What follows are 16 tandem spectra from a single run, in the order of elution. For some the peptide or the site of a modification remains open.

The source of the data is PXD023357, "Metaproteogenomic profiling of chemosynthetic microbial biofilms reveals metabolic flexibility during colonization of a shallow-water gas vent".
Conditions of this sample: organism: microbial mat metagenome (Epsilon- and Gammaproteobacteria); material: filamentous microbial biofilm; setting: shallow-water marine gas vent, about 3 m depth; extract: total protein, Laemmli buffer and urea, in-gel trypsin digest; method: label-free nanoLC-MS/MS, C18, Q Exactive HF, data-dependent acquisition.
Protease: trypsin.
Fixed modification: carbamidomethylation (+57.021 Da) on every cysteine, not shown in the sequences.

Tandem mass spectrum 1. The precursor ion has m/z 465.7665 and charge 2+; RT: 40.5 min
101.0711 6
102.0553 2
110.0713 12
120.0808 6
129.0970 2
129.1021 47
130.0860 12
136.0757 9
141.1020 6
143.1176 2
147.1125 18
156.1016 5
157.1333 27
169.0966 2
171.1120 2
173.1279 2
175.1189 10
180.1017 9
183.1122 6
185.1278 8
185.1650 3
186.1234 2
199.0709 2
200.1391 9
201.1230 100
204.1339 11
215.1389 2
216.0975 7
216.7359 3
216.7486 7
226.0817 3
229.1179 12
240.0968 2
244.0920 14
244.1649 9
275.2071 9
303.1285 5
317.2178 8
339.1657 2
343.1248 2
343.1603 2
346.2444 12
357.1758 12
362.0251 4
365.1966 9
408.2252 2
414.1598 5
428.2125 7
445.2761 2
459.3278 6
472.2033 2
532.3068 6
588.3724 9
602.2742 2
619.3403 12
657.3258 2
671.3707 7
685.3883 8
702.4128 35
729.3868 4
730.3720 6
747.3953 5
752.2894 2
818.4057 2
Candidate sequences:
1. DINEIAKK: highly likely, 90%
Formula: C40H71N11O14 | Order taken from the database: D1-I2
Peak annotations:
147.1125	y(1) +K
275.2071	y(2) +K
346.2444	y(3) +A
459.3278	y(4) +I
588.3724	y(5) +E
702.4128	y(6) +N
229.1179	b(2) +DI
343.1603	b(3) +N
472.2033	b(4) +E
129.1021	y(1)-H2O
130.0860	y(1)-NH3
685.3883	y(6)-NH3
201.1230	a(2)
339.1657	INE-H2O internal
357.1758	INE internal
428.2125	NEIA internal
102.0553	immonium E

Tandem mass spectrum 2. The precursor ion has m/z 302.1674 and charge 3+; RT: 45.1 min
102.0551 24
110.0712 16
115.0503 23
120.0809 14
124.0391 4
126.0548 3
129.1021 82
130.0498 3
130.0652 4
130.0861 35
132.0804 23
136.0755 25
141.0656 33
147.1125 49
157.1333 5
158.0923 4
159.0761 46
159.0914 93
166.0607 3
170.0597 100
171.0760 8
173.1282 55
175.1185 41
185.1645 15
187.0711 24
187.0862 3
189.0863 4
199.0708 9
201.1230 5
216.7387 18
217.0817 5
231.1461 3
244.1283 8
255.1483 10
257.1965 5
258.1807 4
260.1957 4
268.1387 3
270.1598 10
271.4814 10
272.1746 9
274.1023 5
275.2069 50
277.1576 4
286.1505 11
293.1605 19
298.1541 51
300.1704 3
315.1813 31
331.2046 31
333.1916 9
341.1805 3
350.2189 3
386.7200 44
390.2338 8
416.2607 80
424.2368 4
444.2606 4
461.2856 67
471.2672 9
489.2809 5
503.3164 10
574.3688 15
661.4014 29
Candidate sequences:
1. GGESIWKK: almost certain, 98%
Formula: C41H65N11O12 | Order taken from the database: none
Peak annotations:
147.1125	y(1) +K
275.2069	y(2) +K
461.2856	y(3) +W
231.1461	y(3)^2
574.3688	y(4) +I
661.4014	y(5) +S
331.2046	y(5)^2
424.2368	y(7)^2 +GE
115.0503	b(2) +GG
129.1021	y(1)-H2O
130.0861	y(1)-NH3
257.1965	y(2)-H2O
258.1807	y(2)-NH3
444.2606	y(3)-NH3
386.7200	y(6)-H2O^2
274.1023	GES internal
102.0551	immonium E
159.0914	immonium W

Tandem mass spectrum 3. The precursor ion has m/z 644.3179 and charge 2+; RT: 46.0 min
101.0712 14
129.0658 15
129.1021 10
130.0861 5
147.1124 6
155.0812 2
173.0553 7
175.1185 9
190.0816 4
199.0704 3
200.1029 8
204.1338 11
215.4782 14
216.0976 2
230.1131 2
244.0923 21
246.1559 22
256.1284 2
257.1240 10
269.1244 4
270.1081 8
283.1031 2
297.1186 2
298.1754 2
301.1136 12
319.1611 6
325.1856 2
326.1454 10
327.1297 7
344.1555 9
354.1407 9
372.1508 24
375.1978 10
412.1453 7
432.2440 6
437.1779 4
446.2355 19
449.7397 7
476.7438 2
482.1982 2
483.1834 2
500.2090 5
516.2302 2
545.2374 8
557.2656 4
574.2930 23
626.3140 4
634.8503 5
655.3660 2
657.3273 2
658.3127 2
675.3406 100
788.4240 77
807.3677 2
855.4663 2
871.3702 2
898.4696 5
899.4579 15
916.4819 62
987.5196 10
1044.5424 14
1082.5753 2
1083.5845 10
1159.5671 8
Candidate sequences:
1. GADQQAELNVSR: highly likely, 90%
Formula: C51H86N18O21 | Order taken from the database: G1-A2, A6-S11
Peak annotations:
175.1185	y(1) +R
788.4240	y(7)
916.4819	y(8) +Q
1044.5424	y(9) +Q
1159.5671	y(10) +D
129.0658	b(2) +GA
244.0923	b(3) +D
372.1508	b(4) +Q
500.2090	b(5) +Q
898.4696	y(8)-H2O
899.4579	y(8)-NH3
449.7397	y(8)-H2O^2
354.1407	b(4)-H2O
482.1982	b(5)-H2O
483.1834	b(5)-NH3
101.0712	a(2)
216.0976	a(3)
344.1555	a(4)
200.1029	QA internal
257.1240	QQ internal

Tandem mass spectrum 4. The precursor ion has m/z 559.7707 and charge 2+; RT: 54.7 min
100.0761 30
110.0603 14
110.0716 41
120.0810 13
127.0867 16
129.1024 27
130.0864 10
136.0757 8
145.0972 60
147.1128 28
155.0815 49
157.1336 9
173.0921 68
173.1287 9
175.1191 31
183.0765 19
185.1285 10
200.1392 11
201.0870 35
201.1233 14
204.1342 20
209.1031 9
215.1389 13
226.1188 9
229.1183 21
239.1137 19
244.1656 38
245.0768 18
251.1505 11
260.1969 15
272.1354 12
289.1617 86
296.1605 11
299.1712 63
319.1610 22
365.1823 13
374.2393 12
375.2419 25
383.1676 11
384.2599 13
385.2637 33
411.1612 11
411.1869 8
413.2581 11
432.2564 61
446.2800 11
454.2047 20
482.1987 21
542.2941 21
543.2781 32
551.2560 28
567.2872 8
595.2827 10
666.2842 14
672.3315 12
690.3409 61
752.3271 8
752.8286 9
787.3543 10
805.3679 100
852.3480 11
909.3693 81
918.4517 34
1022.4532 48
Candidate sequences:
1. EALDEEGSLR: almost certain, 98%
Formula: C45H75N13O20 | Order taken from the database: E1-A2, G7-L9
Peak annotations:
175.1191	y(1) +R
432.2564	y(4) +GSL
690.3409	y(6) +EE
805.3679	y(7) +D
918.4517	y(8) +L
201.0870	b(2) +EA
672.3315	y(6)-H2O
787.3543	y(7)-H2O
183.0765	b(2)-H2O
296.1605	b(3)-H2O
411.1869	b(4)-H2O
173.0921	a(2)
551.2560	precursor-NH3^2

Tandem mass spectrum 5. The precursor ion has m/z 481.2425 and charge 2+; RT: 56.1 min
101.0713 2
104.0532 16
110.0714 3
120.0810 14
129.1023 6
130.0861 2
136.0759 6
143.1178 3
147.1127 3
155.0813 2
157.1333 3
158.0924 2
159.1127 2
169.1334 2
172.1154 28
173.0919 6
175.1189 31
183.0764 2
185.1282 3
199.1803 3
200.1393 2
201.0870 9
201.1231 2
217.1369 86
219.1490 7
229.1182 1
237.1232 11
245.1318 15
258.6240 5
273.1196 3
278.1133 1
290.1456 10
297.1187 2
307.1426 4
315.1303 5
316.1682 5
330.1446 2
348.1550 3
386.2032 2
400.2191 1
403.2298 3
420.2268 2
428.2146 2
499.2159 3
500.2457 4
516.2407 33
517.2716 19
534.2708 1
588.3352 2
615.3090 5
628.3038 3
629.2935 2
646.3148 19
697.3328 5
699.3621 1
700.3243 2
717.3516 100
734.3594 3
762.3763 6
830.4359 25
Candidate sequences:
1. MLAENIDR: almost certain, 99%
Formula: C39H68N12O14S | Order taken from the database: none
Peak annotations:
175.1189	y(1) +R
290.1456	y(2) +D
403.2298	y(3) +I
517.2716	y(4) +N
646.3148	y(5) +E
717.3516	y(6) +A
830.4359	y(7) +L
245.1318	b(2) +ML
316.1682	b(3) +A
158.0924	y(1)-NH3
273.1196	y(2)-NH3
386.2032	y(3)-NH3
500.2457	y(4)-NH3
628.3038	y(5)-H2O
629.2935	y(5)-NH3
700.3243	y(6)-NH3
217.1369	a(2)
157.1333	LA-CO internal
185.1282	LA internal
201.1231	ID-CO internal
229.1182	ID internal
297.1187	AEN-H2O internal
315.1303	AEN internal
428.2146	LAEN internal
104.0532	immonium M
Looks chimeric with: EAFVPEDR (2+, m/z 481.73): b(2) 201.0870, b(3) 348.1550, y(4) 516.2407, y(5) 615.3090, y(6) 762.3763

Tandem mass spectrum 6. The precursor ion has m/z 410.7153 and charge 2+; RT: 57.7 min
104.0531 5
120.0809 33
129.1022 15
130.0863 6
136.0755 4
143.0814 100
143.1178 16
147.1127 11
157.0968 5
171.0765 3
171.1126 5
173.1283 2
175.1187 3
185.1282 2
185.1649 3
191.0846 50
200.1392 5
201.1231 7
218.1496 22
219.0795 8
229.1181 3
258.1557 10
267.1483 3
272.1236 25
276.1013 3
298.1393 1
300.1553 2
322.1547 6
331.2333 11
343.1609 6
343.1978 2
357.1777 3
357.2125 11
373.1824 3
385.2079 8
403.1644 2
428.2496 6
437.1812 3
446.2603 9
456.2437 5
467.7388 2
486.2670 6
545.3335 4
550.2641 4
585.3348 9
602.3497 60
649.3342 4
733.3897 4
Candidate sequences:
1. SMGVAIDK: more likely than not, 80%
2. M[Oxidation]AGGIEVK: less likely, 5%
Peak annotations (top candidate):
147.1127	y(1) +K
446.2603	y(4) +AID
545.3335	y(5) +V
602.3497	y(6) +G
733.3897	y(7) +M
219.0795	b(2) +SM
276.1013	b(3) +G
129.1022	y(1)-H2O
130.0863	y(1)-NH3
357.2125	y(3)-H2O
428.2496	y(4)-H2O
191.0846	a(2)
300.1553	AID internal
104.0531	immonium M

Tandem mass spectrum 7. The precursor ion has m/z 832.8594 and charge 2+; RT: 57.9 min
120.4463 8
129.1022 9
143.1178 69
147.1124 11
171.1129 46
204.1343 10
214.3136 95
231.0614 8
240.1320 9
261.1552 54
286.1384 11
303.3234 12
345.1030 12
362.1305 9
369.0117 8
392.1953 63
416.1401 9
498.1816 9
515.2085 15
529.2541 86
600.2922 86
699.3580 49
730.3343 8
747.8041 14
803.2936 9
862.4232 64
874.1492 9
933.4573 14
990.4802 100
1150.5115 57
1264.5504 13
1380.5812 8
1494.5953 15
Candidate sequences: unknown

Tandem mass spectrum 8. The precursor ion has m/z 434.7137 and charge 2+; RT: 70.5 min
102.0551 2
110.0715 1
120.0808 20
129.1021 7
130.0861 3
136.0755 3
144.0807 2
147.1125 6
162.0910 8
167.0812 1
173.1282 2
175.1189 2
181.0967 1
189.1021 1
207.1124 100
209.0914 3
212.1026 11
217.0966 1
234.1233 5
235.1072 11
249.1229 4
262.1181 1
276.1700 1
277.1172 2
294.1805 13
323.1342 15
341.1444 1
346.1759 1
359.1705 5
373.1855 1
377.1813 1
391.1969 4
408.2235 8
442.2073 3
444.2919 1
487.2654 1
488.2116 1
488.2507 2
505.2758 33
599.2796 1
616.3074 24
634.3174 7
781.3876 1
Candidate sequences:
1. SFEPNFK: almost certain, 98%
Formula: C41H57N9O12 | Order taken from the database: none
Peak annotations:
147.1125	y(1) +K
294.1805	y(2) +F
408.2235	y(3) +N
505.2758	y(4) +P
634.3174	y(5) +E
781.3876	y(6) +F
391.1969	y(6)^2
235.1072	b(2) +SF
129.1021	y(1)-H2O
130.0861	y(1)-NH3
276.1700	y(2)-H2O
487.2654	y(4)-H2O
488.2507	y(4)-NH3
616.3074	y(5)-H2O
217.0966	b(2)-H2O
207.1124	a(2)
212.1026	PN internal
234.1233	NF-CO internal
249.1229	FE-CO internal
262.1181	NF internal
277.1172	FE internal
323.1342	EPN-H2O internal
341.1444	EPN internal
359.1705	PNF internal
488.2116	FEPN internal
102.0551	immonium E
120.0808	immonium F

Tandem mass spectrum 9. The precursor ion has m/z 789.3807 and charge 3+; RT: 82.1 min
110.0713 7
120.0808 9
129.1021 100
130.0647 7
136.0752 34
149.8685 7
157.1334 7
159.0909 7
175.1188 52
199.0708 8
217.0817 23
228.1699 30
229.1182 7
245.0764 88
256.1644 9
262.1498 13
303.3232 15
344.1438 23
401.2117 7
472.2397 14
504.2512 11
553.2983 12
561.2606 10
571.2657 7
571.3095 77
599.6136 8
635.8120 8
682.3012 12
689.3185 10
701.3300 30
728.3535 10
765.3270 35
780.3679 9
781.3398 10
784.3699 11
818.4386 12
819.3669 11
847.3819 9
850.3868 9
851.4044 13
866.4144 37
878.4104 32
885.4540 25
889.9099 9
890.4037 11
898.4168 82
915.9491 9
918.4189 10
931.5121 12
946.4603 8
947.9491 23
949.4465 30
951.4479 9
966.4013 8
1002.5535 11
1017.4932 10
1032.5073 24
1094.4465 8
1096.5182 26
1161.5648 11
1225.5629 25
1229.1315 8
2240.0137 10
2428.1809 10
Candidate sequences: no confident match

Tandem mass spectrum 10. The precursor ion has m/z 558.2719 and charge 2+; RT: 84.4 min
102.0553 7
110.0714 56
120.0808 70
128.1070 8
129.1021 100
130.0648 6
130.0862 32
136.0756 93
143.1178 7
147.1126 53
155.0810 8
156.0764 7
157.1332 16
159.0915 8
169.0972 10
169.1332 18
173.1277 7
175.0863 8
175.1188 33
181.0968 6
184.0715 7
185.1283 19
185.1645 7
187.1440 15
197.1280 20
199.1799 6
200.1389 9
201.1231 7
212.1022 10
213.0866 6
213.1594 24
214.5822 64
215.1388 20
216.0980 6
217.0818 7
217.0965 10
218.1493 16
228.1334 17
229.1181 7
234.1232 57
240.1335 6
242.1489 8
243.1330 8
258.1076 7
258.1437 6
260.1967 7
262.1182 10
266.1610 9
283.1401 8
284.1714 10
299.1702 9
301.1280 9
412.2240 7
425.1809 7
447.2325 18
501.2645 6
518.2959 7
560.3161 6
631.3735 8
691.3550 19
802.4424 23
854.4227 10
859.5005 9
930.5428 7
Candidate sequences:
1. NFYMIYHK: highly likely, 90%
Formula: C54H74N12O12S | Order taken from the database: N1-F2
Peak annotations:
147.1126	y(1) +K
284.1714	y(2) +H
447.2325	y(3) +Y
560.3161	y(4) +I
691.3550	y(5) +M
854.4227	y(6) +Y
262.1182	b(2) +NF
425.1809	b(3) +Y
129.1021	y(1)-H2O
130.0862	y(1)-NH3
266.1610	y(2)-H2O
234.1232	a(2)
110.0714	immonium H
120.0808	immonium F
136.0756	immonium Y

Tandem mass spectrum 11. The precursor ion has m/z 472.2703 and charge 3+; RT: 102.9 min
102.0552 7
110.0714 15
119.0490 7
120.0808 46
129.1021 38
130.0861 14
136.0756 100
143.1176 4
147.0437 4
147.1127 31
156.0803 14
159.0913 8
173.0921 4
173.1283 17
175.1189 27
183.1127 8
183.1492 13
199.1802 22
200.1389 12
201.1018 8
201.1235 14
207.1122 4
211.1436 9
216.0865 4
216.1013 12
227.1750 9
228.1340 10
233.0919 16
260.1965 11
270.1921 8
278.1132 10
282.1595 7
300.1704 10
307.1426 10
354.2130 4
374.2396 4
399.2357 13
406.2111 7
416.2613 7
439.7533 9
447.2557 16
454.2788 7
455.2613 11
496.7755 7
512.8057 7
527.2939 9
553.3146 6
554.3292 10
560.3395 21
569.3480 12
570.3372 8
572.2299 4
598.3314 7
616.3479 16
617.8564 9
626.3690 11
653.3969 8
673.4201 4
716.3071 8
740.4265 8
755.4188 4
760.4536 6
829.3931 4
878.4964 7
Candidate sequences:
1. YNLLRPHFNLK: highly likely, 95%
Formula: C67H103N19O15 | Order taken from the database: L4-R5, P6-F8
Peak annotations:
147.1127	y(1) +K
260.1965	y(2) +L
374.2396	y(3) +N
755.4188	y(6) +PHF
512.8057	y(8)^2 +LR
569.3480	y(9)^2 +L
626.3690	y(10)^2 +N
278.1132	b(2) +YN
129.1021	y(1)-H2O
130.0861	y(1)-NH3
617.8564	y(10)-NH3^2
110.0714	immonium H
120.0808	immonium F
136.0756	immonium Y

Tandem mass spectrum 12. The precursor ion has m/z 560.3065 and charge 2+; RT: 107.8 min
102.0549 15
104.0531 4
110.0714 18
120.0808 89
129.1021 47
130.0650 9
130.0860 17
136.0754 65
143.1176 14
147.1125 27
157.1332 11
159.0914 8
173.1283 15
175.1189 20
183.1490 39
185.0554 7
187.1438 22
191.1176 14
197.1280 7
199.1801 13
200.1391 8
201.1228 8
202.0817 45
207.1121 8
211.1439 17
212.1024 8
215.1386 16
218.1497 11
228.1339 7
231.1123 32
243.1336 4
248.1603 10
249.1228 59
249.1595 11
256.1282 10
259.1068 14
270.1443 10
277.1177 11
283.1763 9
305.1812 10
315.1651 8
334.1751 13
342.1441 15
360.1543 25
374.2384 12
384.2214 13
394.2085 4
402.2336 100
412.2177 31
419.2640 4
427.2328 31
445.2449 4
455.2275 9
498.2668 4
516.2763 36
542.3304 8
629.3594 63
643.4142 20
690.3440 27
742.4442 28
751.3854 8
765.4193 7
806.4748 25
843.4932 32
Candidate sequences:
1. EFTLLNPGTK: almost certain, 99%
Formula: C51H82N12O16 | Order taken from the database: E1-F2
Peak annotations:
147.1125	y(1) +K
248.1603	y(2) +T
305.1812	y(3) +G
402.2336	y(4) +P
516.2763	y(5) +N
629.3594	y(6) +L
742.4442	y(7) +L
843.4932	y(8) +T
277.1177	b(2) +EF
129.1021	y(1)-H2O
130.0860	y(1)-NH3
384.2214	y(4)-H2O
498.2668	y(5)-H2O
259.1068	b(2)-H2O
360.1543	b(3)-H2O
102.0549	a(1)
249.1228	a(2)
187.1438	TL-CO internal
197.1280	TL-H2O internal
200.1391	LN-CO internal
212.1024	NP internal
215.1386	TL internal
228.1339	LN internal
256.1282	PGT internal
120.0808	immonium F

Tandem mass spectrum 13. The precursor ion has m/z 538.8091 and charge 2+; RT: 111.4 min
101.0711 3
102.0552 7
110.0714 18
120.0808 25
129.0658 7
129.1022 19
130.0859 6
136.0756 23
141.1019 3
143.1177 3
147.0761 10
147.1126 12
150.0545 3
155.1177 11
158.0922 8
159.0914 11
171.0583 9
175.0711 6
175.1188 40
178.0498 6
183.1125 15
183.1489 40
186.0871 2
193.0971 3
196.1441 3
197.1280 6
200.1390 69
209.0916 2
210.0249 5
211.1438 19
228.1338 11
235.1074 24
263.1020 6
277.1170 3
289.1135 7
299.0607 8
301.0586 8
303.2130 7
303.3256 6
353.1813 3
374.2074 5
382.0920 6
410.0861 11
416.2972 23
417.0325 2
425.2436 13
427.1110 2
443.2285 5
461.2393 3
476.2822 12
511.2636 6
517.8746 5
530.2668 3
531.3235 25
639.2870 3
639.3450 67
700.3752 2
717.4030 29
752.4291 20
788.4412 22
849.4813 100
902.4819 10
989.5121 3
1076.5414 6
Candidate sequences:
1. NLPIYSITR: highly likely, 90%
Formula: C49H81N13O14 | Order taken from the database: N1-L2, S6-T8
Peak annotations:
175.1188	y(1) +R
476.2822	y(4) +SIT
639.3450	y(5) +Y
752.4291	y(6) +I
849.4813	y(7) +P
425.2436	y(7)^2
228.1338	b(2) +NL
158.0922	y(1)-NH3
200.1390	a(2)
183.1489	LP-CO internal
211.1438	LP internal
374.2074	PIY internal
461.2393	PIYS internal
136.0756	immonium Y

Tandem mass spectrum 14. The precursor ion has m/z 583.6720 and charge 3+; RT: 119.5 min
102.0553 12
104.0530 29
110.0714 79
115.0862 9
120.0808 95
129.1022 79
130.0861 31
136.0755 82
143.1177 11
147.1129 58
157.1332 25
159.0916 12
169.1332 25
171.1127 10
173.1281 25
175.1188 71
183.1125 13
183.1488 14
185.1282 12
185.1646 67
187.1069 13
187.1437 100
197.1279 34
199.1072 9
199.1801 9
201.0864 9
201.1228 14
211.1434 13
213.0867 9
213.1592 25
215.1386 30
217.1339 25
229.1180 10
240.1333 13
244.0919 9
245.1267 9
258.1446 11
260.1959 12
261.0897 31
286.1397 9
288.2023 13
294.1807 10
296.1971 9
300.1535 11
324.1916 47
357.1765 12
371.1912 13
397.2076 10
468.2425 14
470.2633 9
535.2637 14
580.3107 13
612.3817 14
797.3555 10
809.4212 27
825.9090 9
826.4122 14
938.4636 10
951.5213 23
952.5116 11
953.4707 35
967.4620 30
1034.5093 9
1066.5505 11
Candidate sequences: none found

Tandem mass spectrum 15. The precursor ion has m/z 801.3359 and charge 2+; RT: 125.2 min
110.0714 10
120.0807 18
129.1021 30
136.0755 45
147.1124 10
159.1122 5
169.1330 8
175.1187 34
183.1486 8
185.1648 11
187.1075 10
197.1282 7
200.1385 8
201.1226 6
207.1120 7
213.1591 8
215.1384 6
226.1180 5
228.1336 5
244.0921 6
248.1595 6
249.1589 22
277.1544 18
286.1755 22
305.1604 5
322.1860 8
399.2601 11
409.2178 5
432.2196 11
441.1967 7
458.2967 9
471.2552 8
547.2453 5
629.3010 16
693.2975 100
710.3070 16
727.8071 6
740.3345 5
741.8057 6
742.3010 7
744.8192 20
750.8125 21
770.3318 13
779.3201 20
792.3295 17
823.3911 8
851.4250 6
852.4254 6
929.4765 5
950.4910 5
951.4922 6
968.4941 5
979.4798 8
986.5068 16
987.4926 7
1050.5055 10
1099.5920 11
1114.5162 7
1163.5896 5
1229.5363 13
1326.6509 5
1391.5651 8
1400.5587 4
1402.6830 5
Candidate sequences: no confident match

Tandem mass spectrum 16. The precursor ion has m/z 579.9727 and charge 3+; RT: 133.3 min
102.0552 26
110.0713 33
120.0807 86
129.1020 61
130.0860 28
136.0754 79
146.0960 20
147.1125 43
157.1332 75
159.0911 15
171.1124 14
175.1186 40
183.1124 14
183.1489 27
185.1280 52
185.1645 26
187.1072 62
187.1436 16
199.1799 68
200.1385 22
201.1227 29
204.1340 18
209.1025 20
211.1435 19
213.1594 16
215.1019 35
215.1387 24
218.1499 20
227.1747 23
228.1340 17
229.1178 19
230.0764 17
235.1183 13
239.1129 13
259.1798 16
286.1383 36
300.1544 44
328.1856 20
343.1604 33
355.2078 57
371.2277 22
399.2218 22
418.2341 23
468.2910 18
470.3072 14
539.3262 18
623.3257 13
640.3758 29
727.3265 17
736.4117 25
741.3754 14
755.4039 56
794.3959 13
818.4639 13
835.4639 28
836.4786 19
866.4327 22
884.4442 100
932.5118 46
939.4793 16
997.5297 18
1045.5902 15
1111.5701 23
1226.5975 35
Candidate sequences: no reliable match